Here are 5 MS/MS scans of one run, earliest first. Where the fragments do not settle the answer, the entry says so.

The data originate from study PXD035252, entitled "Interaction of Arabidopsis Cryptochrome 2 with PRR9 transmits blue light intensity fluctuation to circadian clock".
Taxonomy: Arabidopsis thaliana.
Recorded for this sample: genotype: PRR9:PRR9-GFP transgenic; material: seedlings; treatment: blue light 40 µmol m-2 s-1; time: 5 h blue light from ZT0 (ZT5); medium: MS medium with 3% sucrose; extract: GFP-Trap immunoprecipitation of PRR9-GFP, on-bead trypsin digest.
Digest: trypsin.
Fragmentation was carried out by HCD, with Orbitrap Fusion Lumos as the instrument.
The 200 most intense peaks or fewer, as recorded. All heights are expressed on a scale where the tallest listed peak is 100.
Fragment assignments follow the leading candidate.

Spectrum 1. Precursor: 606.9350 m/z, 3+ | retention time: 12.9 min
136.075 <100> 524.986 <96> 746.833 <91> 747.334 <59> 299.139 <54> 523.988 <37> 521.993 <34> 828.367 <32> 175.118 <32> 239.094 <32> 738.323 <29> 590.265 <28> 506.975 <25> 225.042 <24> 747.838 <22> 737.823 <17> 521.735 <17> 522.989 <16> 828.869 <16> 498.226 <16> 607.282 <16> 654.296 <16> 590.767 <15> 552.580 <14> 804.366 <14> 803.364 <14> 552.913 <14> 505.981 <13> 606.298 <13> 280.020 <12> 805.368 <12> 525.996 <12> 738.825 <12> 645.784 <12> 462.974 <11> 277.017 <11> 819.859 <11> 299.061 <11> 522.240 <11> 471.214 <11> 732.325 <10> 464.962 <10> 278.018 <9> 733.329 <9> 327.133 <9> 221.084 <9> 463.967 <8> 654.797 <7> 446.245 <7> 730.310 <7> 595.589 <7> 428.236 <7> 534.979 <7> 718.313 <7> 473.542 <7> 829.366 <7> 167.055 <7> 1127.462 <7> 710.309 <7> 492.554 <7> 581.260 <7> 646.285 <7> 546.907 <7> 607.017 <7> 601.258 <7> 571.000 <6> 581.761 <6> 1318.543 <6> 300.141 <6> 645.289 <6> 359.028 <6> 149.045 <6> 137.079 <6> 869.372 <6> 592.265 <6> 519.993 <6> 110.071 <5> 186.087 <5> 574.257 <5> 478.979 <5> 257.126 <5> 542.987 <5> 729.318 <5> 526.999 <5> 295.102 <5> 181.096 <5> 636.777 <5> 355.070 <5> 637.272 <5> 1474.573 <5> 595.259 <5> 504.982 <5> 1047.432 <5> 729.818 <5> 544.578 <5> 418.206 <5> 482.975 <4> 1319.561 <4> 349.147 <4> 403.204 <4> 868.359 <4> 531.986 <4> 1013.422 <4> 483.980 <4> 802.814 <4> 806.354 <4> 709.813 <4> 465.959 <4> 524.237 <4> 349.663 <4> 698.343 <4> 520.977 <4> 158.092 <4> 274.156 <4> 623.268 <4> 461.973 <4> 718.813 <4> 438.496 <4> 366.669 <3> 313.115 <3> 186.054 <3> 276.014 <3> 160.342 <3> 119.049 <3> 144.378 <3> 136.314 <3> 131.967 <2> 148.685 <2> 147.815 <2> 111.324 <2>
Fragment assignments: 110.071: imm H, 136.075: imm Y, 137.079: imm Y isotope, 158.092: y1-NH3+, 175.118: y1+, 186.087: int. GQ, 257.126: int. QQ, 299.139: a2+, 300.141: a2+ isotope, 327.133: b2+, 349.147: int. YGQ, 349.663: y5++, 428.236: y3-H2O+, 446.245: y3+, 471.214: y8++, 498.226: y13+++, 521.735: y9++, 522.240: y9++ isotope, 552.580: y14+++, 552.913: y14+++ isotope, 581.260: y10-H2O++, 581.761: y10-H2O++ isotope, 590.265: y10++, 590.767: y10++ isotope, 601.258: p-NH3+++, 645.289: y11-H2O++, 645.784: y11-NH3++, 646.285: y11-NH3++ isotope, 654.296: y11++, 654.797: y11++ isotope, 709.813: y12-NH3++, 718.313: y12++, 718.813: y12++ isotope, 737.823: y13-H2O++, 738.323: y13-NH3++, 738.825: y13-NH3++ isotope, 746.833: y13++, 747.334: y13++ isotope, 747.838: y13++ 2nd isotope, 819.859: y14-NH3++, 828.367: y14++, 828.869: y14++ isotope, 829.366: y14++ 2nd isotope
Sequence: YYGQQHTGGEHDRDR
Est. probability: 0.99
Formula: C75H107N27O27
Intensity explained: 50%

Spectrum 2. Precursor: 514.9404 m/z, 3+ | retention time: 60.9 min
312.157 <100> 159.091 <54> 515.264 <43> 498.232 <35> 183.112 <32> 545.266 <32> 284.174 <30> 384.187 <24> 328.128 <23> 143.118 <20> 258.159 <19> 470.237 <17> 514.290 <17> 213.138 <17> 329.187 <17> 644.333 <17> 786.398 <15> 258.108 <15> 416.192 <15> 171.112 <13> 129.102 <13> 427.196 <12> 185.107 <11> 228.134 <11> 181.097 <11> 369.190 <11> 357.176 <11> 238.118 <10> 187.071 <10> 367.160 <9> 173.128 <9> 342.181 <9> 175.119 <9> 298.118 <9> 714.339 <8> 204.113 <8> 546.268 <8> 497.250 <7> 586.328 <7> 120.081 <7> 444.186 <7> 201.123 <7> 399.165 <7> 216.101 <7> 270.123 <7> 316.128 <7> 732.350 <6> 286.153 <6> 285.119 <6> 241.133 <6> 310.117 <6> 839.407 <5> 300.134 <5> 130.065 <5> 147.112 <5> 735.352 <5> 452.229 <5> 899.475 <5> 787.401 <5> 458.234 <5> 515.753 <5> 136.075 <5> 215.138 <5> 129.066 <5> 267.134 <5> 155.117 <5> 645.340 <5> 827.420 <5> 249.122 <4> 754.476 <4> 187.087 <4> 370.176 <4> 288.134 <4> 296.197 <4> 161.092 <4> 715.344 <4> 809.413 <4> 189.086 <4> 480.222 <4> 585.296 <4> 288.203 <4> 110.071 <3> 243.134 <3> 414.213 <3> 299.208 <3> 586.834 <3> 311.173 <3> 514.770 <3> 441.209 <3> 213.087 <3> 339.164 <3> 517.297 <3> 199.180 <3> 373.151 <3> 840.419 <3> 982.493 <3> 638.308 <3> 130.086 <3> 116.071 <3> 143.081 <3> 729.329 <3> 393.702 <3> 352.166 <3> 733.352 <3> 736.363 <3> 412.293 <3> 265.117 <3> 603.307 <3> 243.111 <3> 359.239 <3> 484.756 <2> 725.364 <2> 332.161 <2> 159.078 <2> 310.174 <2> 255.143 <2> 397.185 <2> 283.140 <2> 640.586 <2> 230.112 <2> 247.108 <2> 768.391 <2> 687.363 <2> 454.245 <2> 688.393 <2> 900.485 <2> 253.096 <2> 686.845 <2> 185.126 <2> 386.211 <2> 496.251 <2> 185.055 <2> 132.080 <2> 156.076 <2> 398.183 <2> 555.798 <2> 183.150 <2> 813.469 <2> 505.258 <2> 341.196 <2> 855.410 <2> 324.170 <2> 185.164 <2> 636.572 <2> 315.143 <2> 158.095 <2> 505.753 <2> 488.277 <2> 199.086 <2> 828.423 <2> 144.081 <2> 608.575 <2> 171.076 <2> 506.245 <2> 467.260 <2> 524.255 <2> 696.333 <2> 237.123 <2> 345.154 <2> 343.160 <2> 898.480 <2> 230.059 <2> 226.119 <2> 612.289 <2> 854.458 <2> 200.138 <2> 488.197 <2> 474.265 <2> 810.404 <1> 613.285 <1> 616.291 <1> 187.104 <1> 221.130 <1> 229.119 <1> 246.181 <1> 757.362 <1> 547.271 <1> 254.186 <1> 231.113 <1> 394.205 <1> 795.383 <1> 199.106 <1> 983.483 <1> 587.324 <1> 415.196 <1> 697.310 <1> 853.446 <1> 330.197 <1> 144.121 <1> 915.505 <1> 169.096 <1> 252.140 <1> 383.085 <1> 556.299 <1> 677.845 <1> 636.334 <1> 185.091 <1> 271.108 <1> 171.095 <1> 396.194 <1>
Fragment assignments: 143.118: a1+, 144.121: a1+ isotope, 158.095: y1-NH3+, 171.112: b1+, 175.119: y1+, 255.143: y2-NH3+, 299.208: b2+, 393.702: b7++, 394.205: b7++ isotope, 412.293: b3+, 441.209: y4-NH3+, 458.234: y4+, 545.266: y5+, 546.268: y5+ isotope, 547.271: y5+ 2nd isotope, 644.333: y6+, 645.340: y6+ isotope, 677.845: y13-H2O++, 768.391: b7-H2O+, 786.398: b7+, 787.401: b7+ isotope, 899.475: b8+, 900.485: b8+ isotope
Sequence: [Carbamidomethyl]-LKIDGSDIVSEGPR
Est. probability: 0.70

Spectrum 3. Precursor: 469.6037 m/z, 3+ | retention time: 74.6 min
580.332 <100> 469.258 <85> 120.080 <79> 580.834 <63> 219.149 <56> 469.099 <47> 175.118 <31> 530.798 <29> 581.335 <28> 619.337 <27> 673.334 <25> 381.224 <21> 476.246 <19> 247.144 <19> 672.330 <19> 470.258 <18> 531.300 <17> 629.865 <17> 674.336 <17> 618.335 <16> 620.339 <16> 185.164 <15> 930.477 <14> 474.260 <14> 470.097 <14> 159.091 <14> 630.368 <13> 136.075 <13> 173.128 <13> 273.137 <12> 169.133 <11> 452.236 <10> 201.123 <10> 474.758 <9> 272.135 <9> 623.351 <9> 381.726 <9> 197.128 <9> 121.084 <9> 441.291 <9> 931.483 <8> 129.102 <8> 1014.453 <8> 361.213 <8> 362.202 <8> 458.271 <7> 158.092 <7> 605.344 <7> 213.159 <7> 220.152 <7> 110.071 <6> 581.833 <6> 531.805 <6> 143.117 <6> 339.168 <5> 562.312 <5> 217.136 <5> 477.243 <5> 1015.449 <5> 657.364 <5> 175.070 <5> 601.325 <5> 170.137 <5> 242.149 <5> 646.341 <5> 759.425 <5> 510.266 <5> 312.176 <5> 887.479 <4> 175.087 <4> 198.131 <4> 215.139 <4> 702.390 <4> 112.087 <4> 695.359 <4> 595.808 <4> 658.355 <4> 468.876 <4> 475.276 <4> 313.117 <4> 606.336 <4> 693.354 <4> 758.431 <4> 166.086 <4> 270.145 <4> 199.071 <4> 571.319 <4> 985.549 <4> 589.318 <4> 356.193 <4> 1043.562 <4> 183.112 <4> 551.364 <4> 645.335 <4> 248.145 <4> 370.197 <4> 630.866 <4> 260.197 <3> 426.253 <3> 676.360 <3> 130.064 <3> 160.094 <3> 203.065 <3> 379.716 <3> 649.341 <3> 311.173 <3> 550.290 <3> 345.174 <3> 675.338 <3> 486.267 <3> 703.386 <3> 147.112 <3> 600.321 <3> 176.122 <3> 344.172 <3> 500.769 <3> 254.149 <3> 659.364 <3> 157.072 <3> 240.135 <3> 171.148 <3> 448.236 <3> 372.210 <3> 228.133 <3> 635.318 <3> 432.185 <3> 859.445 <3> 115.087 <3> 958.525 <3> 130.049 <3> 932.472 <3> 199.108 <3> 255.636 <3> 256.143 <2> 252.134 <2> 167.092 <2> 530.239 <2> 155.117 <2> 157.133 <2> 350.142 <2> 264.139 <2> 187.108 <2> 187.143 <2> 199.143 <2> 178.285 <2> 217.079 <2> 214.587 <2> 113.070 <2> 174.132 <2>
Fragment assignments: 112.087: imm R-NH3, 120.080: imm F, 121.084: imm F isotope, 158.092: y1-NH3+, 169.133: int. PV-CO, 171.148: int. VV-CO, 175.118: y1+, 176.122: y1+ isotope, 185.164: int. VI-CO, 187.108: int. VS, 197.128: int. PV, 199.143: int. VV, 213.159: int. VI, 219.149: a2+, 220.152: a2+ isotope, 247.144: b2+, 248.145: b2+ isotope, 272.135: int. DR, 381.224: y6++, 381.726: y6++ isotope, 458.271: y4+, 474.260: y8++, 474.758: y8++ isotope, 530.798: y9++, 531.300: y9++ isotope, 531.805: y9++ 2nd isotope, 580.332: y10++, 580.834: y10++ isotope, 581.335: y10++ 2nd isotope, 581.833: y10++ 3rd isotope, 605.344: y5+, 629.865: y11++, 630.368: y11++ isotope, 630.866: y11++ 2nd isotope, 859.445: y7-NH3+, 930.477: y8-NH3+, 931.483: y8-NH3+ isotope, 1043.562: y9-NH3+
Sequence: FVVIADRFPVSR selected as M+1
Est. probability: 0.99
Formula: C66H104N18O16
Intensity explained: 47%
From protein: SWR1-complex protein 4 (SWC4, Q8VZL6)
Species: Arabidopsis thaliana

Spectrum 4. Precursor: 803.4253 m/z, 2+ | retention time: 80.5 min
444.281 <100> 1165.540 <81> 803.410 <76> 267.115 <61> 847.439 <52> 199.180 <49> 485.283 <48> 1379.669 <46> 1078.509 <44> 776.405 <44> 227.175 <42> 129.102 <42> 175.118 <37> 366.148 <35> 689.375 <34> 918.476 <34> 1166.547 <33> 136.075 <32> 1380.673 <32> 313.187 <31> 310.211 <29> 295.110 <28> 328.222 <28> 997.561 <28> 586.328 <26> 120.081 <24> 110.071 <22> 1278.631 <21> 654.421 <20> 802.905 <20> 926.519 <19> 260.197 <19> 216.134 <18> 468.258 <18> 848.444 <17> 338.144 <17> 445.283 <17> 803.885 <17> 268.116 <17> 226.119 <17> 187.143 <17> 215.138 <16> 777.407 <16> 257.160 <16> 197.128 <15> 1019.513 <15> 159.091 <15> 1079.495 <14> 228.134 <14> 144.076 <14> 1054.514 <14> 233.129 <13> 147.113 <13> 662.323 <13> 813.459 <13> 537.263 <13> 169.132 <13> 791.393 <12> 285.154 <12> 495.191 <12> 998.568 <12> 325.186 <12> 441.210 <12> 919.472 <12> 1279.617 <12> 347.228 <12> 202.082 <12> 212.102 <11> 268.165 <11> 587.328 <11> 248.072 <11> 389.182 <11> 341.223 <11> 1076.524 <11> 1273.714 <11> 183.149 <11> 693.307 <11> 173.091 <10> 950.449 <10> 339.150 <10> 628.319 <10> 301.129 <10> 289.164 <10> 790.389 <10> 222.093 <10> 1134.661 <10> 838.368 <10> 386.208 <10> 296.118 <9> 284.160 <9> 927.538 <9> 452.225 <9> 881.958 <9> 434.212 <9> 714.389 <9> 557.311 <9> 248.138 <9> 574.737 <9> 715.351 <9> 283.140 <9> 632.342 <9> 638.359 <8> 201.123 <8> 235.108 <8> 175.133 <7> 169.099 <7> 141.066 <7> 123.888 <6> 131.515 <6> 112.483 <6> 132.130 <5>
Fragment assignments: 136.075: imm Y, 260.197: y2+, 267.115: a2+, 268.116: a2+ isotope, 295.110: b2+, 347.228: y3+, 366.148: b3+, 444.281: y4+, 445.283: y4+ isotope, 495.191: b4+, 654.421: y6+, 926.519: y9+, 997.561: y10+, 998.568: y10+ isotope
Sequence: MYAEIAASNPIPSKL selected as M+1
Est. probability: 0.99
Formula: C72H117N17O22S
Intensity explained: 19%

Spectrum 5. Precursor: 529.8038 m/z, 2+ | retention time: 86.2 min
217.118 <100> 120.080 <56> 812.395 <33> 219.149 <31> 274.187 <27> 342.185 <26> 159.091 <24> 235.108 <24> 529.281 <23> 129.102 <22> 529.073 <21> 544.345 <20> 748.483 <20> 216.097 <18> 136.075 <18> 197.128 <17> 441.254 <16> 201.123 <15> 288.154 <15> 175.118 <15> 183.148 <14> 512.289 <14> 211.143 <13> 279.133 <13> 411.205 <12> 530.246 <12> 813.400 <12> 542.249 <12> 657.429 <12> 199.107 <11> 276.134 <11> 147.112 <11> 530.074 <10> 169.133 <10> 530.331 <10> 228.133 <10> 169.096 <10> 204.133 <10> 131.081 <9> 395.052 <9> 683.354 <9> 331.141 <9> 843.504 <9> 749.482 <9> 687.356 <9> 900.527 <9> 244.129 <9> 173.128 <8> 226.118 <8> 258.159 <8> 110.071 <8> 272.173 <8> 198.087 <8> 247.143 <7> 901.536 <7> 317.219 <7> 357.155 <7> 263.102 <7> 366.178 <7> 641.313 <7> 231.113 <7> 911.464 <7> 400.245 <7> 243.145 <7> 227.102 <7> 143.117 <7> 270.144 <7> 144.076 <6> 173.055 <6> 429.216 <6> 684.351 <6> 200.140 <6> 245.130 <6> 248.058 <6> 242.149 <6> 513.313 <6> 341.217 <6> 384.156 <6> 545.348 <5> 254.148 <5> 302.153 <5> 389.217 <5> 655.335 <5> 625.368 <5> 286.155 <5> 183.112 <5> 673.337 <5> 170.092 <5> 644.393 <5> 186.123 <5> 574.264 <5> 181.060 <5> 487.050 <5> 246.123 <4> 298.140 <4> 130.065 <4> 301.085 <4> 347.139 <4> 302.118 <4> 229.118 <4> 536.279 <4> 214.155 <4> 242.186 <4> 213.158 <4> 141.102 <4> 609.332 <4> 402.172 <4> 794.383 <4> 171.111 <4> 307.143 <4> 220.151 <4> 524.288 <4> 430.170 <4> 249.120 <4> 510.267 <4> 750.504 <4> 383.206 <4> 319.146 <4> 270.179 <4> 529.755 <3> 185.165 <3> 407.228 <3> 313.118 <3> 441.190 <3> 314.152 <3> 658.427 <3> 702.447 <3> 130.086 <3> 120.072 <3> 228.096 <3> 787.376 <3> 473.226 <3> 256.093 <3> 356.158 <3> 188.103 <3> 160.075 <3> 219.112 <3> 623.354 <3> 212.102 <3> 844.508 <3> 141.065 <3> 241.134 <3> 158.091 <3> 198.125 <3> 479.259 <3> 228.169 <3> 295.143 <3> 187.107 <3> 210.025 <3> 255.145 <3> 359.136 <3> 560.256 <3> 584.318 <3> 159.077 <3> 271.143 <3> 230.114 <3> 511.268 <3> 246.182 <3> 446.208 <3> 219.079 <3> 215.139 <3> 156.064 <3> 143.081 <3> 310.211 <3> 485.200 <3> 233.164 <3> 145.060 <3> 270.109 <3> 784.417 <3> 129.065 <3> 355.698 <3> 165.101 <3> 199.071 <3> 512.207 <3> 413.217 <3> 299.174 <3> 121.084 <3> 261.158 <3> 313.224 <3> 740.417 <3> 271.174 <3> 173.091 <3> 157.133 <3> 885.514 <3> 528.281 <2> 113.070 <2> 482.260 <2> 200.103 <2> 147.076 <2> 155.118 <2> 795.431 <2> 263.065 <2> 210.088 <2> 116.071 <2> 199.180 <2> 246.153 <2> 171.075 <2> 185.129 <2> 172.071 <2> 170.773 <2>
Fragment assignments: 129.102: y1-H2O+, 130.086: y1-NH3+, 131.081: a1+, 147.112: y1+, 159.077: b1+, 159.091: imm W, 186.123: y2-H2O+, 187.107: y2-NH3+, 188.103: a2+, 198.087: b2-H2O+, 204.133: y2+, 216.097: b2+, 317.219: y3+, 402.172: b3+, 544.345: y6+, 545.348: y6+ isotope, 657.429: y7+, 658.427: y7+ isotope, 843.504: y8+, 844.508: y8+ isotope, 900.527: y9+, 901.536: y9+ isotope
Sequence: [Carbamidomethyl]-TGWIGGLLGK
Est. probability: 0.25
Other contenders: [Carbamidomethyl]-TGWLGGLLGK - 0.10